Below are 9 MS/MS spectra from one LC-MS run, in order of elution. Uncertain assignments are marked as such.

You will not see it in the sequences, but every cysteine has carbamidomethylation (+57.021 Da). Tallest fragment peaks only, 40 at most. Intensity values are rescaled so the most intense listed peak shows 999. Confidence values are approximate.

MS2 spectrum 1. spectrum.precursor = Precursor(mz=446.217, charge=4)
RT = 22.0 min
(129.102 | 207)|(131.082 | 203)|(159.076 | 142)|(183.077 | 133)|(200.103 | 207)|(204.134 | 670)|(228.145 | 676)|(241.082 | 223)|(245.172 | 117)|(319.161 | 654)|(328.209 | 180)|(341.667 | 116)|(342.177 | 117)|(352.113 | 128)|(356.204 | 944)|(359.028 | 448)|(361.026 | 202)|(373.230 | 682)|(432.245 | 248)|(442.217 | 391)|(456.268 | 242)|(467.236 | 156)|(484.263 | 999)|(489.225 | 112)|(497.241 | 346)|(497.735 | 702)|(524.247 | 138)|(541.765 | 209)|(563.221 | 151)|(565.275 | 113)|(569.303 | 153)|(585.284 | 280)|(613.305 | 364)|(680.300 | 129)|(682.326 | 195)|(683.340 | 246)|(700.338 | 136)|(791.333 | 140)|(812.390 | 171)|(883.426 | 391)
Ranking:
- RAQQESAQAENHLN(+0.98)GK [confident]
Theoretical neutral mass: 1780.8452 Da | Share of listed intensity explained: 75% | Bond coverage: 12 of 15 | From protein: Intraflagellar transport protein 43 homolog (IFT43, Q96FT9) | Neutral mass: 1780.839 Da
Peak identities: b4 (484.263), b3 (356.204), y9-17(2+) (497.735), b2 (228.145), y2 (204.134), y3 (319.161), y8(2+) (442.217), y8 (883.426), b5 (613.305), y9-18(2+) (497.241), y11(2+) (585.284), y4 (432.245), a4 (456.268), y10(2+) (541.765), y1-18 (129.102), int AQ (200.103), int SA-28 (131.082), b6-18 (682.326), a3 (328.209), y7 (812.390), b4-17 (467.236), y5 (569.303), int SA (159.076), b6 (700.338), y6(2+) (342.177), b6-18(2+) (341.667)

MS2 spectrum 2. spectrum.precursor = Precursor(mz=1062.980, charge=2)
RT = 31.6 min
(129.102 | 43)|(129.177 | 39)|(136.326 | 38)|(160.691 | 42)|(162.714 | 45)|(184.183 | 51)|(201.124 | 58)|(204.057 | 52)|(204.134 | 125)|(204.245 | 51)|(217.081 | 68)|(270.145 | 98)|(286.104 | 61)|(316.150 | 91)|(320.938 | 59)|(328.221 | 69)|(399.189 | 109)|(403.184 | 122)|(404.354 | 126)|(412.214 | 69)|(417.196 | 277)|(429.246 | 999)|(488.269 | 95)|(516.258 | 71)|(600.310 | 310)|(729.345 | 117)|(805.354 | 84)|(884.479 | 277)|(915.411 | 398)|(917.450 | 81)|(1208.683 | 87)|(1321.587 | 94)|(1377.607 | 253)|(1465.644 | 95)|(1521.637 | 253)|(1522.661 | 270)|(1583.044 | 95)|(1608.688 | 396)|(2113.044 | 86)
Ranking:
- LSSEVSGSGSGNFGEEGNPQGK at M+1 [fairly confident]
Theoretical neutral mass: 2122.9403 Da | Share of listed intensity explained: 69% | Bond coverage: 10 of 21 | From protein: Insulin receptor substrate 4 (IRS4, O14654) | Neutral mass: 2123.945 Da (M+1 peak)
Peak identities: y4 (429.246), y9 (915.411), y17 (1608.688), y6 (600.310), b4 (417.196), y16 (1521.637), y14 (1377.607), y2 (204.134), int SSEV (403.184), y7 (729.345), b4-18 (399.189), b3-18 (270.145), a5 (488.269), int SEV (316.150), b5 (516.258), y4-17 (412.214), int SE (217.081), b2 (201.124), y1-18 (129.102)

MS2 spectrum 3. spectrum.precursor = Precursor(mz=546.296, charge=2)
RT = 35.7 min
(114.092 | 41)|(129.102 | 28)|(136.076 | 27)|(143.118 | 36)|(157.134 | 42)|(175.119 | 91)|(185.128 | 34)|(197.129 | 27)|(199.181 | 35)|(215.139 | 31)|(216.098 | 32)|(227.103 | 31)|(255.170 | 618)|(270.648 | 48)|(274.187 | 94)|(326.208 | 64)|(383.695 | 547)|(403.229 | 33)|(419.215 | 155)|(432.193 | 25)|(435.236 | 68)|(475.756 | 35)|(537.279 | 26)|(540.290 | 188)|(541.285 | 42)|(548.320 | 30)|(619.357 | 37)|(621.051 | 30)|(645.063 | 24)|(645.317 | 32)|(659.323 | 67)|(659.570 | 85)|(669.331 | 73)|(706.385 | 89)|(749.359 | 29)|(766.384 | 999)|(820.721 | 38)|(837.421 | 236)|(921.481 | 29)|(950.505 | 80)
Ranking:
- (+42.01)-VLAPEHEVR [confident]
Theoretical neutral mass: 1090.5771 Da | Share of listed intensity explained: 80% | Bond coverage: 8 of 8 | From protein: Intraflagellar transport protein 43 homolog (IFT43, Q96FT9) | Neutral mass: 1090.577 Da
Peak identities: y6 (766.384), b2 (255.170), y6(2+) (383.695), y7 (837.421), y4 (540.290), y7(2+) (419.215), y2 (274.187), y1 (175.119), y8 (950.505), y5 (669.331), b3 (326.208), y4(2+) (270.648), int LA-28 (157.134), a1 (114.092), y8(2+) (475.756), int LA (185.128), y3 (403.229), int PE (227.103), y6-17 (749.359)

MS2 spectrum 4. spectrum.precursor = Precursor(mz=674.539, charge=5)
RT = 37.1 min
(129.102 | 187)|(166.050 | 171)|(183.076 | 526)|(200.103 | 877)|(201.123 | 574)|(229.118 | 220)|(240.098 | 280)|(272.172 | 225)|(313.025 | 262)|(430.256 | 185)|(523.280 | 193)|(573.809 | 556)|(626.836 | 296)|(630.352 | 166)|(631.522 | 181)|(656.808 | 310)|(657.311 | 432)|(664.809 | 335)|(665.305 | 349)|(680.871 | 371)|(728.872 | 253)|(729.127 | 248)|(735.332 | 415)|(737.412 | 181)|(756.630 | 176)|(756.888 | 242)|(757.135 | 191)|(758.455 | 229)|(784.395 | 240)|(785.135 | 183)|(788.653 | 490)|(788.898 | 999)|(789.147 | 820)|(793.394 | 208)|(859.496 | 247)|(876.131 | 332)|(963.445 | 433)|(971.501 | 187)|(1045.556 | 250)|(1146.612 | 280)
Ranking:
- AQQESAQAENHLN(+0.98)GKNSSLTLTGETSSAKLPR [tentative]
- AQQESAQAENHLNGKN(+0.98)SSLTLTGETSSAKLPR [doubtful]
- AQQESAQAEN(+0.98)HLNGKNSSLTLTGETSSAKLPR [doubtful]
- AQQ(+0.98)ESAQAENHLNGKNSSLTLTGETSSAKLPR [doubtful]
Neutral mass: 3367.659 Da
Peak identities (first sequence): b2 (200.103), y11(2+) (573.809), b2-17 (183.076), y13(2+) (680.871), y25(3+) (876.131), y11 (1146.612), y10 (1045.556), y8 (859.496), y7 (758.455), y2 (272.172), y10(2+) (523.280), y28(3+) (971.501), y8(2+) (430.256), y14(2+) (737.412), y12(2+) (630.352)

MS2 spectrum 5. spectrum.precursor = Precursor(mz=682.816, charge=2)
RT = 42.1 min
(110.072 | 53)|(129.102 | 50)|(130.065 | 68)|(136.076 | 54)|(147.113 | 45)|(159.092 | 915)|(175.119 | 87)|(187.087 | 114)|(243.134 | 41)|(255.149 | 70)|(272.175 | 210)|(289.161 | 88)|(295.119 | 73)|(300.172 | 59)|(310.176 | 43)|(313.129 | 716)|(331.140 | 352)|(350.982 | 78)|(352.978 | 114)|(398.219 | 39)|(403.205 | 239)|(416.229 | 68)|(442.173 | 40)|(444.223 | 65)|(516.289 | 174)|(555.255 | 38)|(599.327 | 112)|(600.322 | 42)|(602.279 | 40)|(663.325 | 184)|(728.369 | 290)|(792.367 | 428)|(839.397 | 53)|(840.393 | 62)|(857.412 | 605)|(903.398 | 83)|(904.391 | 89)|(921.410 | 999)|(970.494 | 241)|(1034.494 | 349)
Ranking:
- GSWIEEM(+15.99)INNR [confident]
Theoretical neutral mass: 1363.6190 Da | Share of listed intensity explained: 87% | Bond coverage: 8 of 10 | From protein: WD repeat-containing protein 35 (WDR35, Q9P2L0) | Neutral mass: 1363.617 Da
Peak identities: y7 (921.410), immonium W (159.092), b3-18 (313.129), y7-64 (857.412), y6 (792.367), b3 (331.140), y8 (1034.494), y6-64 (728.369), y8-64 (970.494), y3 (403.205), int WI-28 (272.175), y5 (663.325), y4 (516.289), y5-64 (599.327), y7-17 (904.391), y2 (289.161), y1 (175.119), y7-18 (903.398), a4 (416.229), b4 (444.223), int WI (300.172), int IE (243.134), y9-17(2+) (602.279), b5-18 (555.255)

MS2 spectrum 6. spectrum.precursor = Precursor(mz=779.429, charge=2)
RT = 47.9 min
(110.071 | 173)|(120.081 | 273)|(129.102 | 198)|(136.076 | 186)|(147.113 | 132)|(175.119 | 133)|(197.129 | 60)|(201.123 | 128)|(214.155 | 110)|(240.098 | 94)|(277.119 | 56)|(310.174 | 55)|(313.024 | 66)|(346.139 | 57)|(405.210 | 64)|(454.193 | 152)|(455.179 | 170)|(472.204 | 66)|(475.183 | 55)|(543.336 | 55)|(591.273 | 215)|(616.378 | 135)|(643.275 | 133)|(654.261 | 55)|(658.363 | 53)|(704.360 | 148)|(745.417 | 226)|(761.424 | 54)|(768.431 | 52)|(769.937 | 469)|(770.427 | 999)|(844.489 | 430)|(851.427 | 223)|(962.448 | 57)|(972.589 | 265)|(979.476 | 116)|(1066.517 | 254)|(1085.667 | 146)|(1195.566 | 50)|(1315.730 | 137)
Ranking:
- QLDDLKVELSQLR at M+1 [leaning]
- Q(+0.98)LDDLKVELSQLR [doubtful]
From protein: Large ribosomal subunit protein uL29 (RPL35, P42766) | Neutral mass: 1556.843 Da (M+1 peak)
Peak identities (first sequence): parent-17(2+) (770.427), parent-18(2+) (769.937), y7 (844.489), y8 (972.589), y6 (745.417), b4-17 (455.179), b4-18 (454.193), y9 (1085.667), y11 (1315.730), y5 (616.378), y1 (175.119), int LS (201.123), a2 (214.155), b4 (472.204), y9(2+) (543.336), y11(2+) (658.363)

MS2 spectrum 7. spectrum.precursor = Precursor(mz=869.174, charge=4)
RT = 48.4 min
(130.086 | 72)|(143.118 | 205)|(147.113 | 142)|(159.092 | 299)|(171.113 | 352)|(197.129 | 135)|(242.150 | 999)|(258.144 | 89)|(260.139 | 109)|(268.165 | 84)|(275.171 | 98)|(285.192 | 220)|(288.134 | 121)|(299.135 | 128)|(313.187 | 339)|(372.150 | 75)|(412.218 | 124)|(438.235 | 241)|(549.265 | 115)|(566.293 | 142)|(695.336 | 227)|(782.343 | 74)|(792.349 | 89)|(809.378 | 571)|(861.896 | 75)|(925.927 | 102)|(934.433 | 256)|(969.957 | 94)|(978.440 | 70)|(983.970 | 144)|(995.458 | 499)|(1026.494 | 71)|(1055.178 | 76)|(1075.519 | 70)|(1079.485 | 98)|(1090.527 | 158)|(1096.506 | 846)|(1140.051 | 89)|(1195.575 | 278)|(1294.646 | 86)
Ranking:
- GLAAPSNLSMNQTLEGHSGSVQVVTWNEQYQK [fairly confident]
Theoretical neutral mass: 3472.6681 Da | Share of listed intensity explained: 86% | Bond coverage: 14 of 31 | From protein: WD repeat-containing protein 35 (WDR35, Q9P2L0) | Neutral mass: 3472.667 Da
Peak identities: b3 (242.150), y8 (1096.506), y6 (809.378), y7 (995.458), b2 (171.113), b4 (313.187), immonium W (159.092), y9 (1195.575), y3 (438.235), y5 (695.336), a4 (285.192), a2 (143.118), b22(2+) (1090.527), y1 (147.113), y4 (566.293), int PSN (299.135), int PSNL (412.218), int TW (288.134), y4-17 (549.265), int TW-28 (260.139), y8-17 (1079.485), y2 (275.171), y2-17 (258.144), b23(2+) (1140.051), y6-17 (792.349), y10 (1294.646), int NEQ (372.150), y1-17 (130.086), b21(2+) (1026.494), y7-17 (978.440)

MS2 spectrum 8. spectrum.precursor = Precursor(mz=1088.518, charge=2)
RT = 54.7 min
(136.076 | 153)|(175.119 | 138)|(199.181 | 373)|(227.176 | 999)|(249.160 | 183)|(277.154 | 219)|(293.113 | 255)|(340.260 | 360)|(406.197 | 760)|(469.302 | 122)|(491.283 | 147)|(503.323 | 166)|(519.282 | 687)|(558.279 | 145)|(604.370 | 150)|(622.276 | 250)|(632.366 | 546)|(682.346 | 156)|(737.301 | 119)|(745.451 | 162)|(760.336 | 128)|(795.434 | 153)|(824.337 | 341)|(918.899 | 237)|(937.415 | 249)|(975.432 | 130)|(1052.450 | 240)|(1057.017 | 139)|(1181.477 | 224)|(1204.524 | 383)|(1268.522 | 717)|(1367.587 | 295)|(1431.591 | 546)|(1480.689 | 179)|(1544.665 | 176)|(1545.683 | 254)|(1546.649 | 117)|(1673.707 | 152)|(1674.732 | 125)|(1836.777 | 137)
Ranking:
- ILIYELYSEDLSDM(+15.99)HYR [confident]
Theoretical neutral mass: 2175.0194 Da | Share of listed intensity explained: 85% | Bond coverage: 12 of 16 | From protein: Intraflagellar transport protein 122 homolog (IFT122, Q9HBG6) | Neutral mass: 2175.021 Da
Peak identities: b2 (227.176), int IYE (406.197), y10 (1268.522), int LIYE (519.282), b5 (632.366), y11 (1431.591), y10-64 (1204.524), a2 (199.181), b3 (340.260), y6 (824.337), y11-64 (1367.587), int YE (293.113), y4 (622.276), y7 (937.415), y8 (1052.450), y14(2+) (918.899), int IY (277.154), int IY-28 (249.160), y12 (1544.665), b4 (503.323), b6 (745.451), immonium Y (136.076), y13 (1673.707), a5 (604.370), y4-64 (558.279), y1 (175.119), y14 (1836.777), y15(2+) (975.432), y6-64 (760.336), y5 (737.301)

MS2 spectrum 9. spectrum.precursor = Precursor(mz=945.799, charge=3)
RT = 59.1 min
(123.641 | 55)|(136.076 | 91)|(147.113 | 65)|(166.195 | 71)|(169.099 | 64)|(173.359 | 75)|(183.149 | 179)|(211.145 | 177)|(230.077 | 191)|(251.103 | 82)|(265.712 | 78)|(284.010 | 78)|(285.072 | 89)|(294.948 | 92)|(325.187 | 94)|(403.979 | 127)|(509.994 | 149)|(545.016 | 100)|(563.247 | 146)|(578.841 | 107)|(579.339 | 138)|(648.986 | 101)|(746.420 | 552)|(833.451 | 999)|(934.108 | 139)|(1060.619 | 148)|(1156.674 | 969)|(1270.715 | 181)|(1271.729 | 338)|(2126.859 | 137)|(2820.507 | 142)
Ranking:
- DNYGLNQDLESESVNPILSPNQFLK at M+1 [fairly confident]
Theoretical neutral mass: 2833.3770 Da | Share of listed intensity explained: 71% | Bond coverage: 8 of 24 | From protein: Abnormal spindle-like microcephaly-associated protein (ASPM, Q8IZT6) | Neutral mass: 2834.375 Da (M+1 peak)
Peak identities: y7 (833.451), y10 (1156.674), y6 (746.420), y11 isotope (1271.729), b2 (230.077), y11 (1270.715), int PI-28 (183.149), int PI (211.145), b5 (563.247), y10(2+) isotope (579.339), y10(2+) (578.841), y5(2+) (325.187), immonium Y (136.076), y1 (147.113)

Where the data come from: Sample organism: Homo sapiens. Cleavage enzyme: trypsin. Fragment ions were generated by HCD.